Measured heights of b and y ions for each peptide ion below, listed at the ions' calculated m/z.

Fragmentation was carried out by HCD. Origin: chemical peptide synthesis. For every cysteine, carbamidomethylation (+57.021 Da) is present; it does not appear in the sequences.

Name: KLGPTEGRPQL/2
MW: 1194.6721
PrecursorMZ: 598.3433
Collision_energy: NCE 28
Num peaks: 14
132.102 33 y1
242.186 137 b2
299.208 68 b3
357.213 93 y3
449.243 138 y8++
477.754 159 y9++
534.296 79 y10++
570.336 147 y5
626.351 34 b6
699.378 67 y6
800.426 76 y7
897.479 214 y8
954.500 999 y9
1067.584 283 y10

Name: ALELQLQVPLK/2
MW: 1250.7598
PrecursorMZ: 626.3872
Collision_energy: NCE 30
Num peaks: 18
147.113 224 y1
185.128 782 b2
260.197 87 y2
314.171 608 b3
357.250 999 y3
413.263 43 y7++
427.255 107 b4
456.318 342 y4
469.805 37 y8++
555.314 107 b5
584.377 310 y5
668.398 51 b6
697.461 565 y6
796.456 34 b7
825.519 515 y7
895.525 70 b8
938.603 470 y8
1067.646 351 y9

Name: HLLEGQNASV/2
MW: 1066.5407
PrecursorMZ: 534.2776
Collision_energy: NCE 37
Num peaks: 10
118.086 441 y1
205.118 578 y2
251.150 675 b2
364.234 450 b3
432.222 106 b8++
493.277 624 b4
550.298 245 b5
678.357 999 b6
792.400 534 b7
863.437 137 b8

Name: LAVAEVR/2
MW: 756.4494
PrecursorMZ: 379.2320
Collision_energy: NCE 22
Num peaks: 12
175.119 14 y1
185.128 435 b2
274.187 85 y2
284.197 60 b3
287.171 150 y5++
322.690 14 y6++
355.234 9 b4
403.230 106 y3
474.267 474 y4
484.277 3 b5
573.336 999 y5
644.373 384 y6

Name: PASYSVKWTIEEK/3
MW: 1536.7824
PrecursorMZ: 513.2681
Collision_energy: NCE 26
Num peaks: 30
147.113 136 y1
169.097 252 b2
256.129 118 b3
276.155 331 y2
367.198 14 b7++
403.208 98 y6++
405.198 84 y3
419.193 112 b4
460.237 71 b8++
467.256 171 y7++
506.225 155 b5
510.761 32 b9++
516.790 32 y8++
518.282 140 y4
560.306 105 y9++
567.303 11 b10++
605.293 118 b6
619.330 396 y5
631.824 112 b11++
641.838 108 y10++
685.354 915 y11++
696.346 35 b12++
720.872 999 y12++
733.388 97 b7
805.409 706 y6
933.504 153 y7
1020.515 31 b9
1032.572 16 y8
1119.604 45 y9
1133.599 11 b10

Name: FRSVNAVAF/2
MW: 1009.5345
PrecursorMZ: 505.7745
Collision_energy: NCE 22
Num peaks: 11
166.086 496 y1
237.123 710 y2
336.192 11 y3
338.182 123 b6++
387.716 274 b7++
423.235 189 b8++
490.277 14 b4
604.320 28 b5
675.357 349 b6
774.426 999 b7
845.463 597 b8

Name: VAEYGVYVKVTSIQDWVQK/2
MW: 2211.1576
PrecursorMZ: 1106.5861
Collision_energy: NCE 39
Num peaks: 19
147.113 275 y1
171.113 999 b2
275.171 447 y2
300.155 722 b3
374.240 285 y3
463.219 132 b4
520.240 603 b5
560.319 360 y4
619.309 364 b6
675.346 168 y5
782.372 253 b7
803.405 209 y6
1003.521 108 y8
1104.568 216 y9
1108.604 193 b10
1203.637 192 y10
1331.732 141 y11
1430.800 79 y12
1593.864 117 y13

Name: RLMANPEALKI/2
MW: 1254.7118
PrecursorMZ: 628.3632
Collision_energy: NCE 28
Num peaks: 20
132.102 29 y1
260.197 380 y2
293.660 7 b5++
342.187 48 b6++
373.281 67 y3
401.233 8 b3
406.708 217 b7++
442.226 184 b8++
444.318 54 y4
472.270 21 b4
498.768 19 b9++
562.816 36 b10++
586.313 253 b5
670.413 36 y6
683.366 6 b6
812.408 248 b7
883.445 552 b8
996.530 999 b9
1099.618 7 y10
1124.625 23 b10

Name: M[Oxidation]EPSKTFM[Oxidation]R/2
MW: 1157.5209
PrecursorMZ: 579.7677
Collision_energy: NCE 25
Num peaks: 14
175.119 41 y1
277.085 369 b2
322.154 17 y2
393.202 22 y6++
441.729 999 y7++
469.223 63 y3
506.250 39 y8++
570.270 141 y4
589.265 31 b5
690.313 19 b6
698.365 23 y5
785.397 46 y6
882.450 766 y7
1011.493 26 y8

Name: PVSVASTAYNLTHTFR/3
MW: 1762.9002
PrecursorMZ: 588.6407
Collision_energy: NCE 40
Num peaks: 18
175.119 999 y1
197.128 874 b2
280.651 77 y4++
284.160 648 b3
322.187 295 y2
423.235 301 y3
444.738 65 y7++
454.266 72 b5
526.270 97 y8++
560.294 608 y4
661.342 607 y5
774.426 297 y6
888.469 515 y7
1051.532 406 y8
1122.569 312 y9
1223.617 132 y10
1310.649 144 y11
1381.686 175 y12

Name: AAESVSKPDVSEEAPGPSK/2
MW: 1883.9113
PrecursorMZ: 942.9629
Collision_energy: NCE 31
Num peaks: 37
143.081 125 b2
147.113 25 y1
234.145 19 y2
272.124 116 b3
331.198 163 y3
359.156 193 b4
388.219 126 y4
458.225 87 b5
485.272 999 y5
545.257 73 b6
556.309 220 y6
606.791 32 y12++
670.838 48 y13++
673.352 48 b7
685.352 51 y7
714.354 45 y14++
763.888 21 y15++
770.404 13 b8
807.404 63 y16++
814.394 34 y8
871.926 24 y17++
885.431 40 b9
901.426 96 y9
907.444 22 y18++
984.500 36 b10
1000.495 89 y10
1071.532 13 b11
1115.521 33 y11
1200.574 19 b12
1212.574 807 y12
1329.617 40 b13
1340.669 83 y13
1400.654 108 b14
1427.701 171 y14
1526.770 22 y15
1554.728 17 b16
1613.802 11 y16